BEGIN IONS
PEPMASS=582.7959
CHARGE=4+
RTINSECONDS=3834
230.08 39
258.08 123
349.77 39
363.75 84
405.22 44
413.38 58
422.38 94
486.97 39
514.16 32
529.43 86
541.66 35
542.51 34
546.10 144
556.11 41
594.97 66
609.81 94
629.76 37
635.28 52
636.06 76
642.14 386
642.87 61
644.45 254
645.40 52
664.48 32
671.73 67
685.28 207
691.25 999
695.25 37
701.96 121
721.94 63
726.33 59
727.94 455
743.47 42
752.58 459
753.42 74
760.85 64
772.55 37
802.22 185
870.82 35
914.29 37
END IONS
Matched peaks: nothing assigned
Peptide: unknown

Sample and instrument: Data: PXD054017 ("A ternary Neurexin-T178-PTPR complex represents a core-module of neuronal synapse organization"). The study's record names Mus musculus and Rattus norvegicus. Experimental condition: material: brain membrane fraction; genotype: NRX3 knockout; treatment: affinity purification with anti-NRX3; method: Orbitrap Elite, CID top10. Proteins were cut into peptides with trypsin. Ions fragmented via CID. The fragment scans are low resolution (about ±0.5 m/z).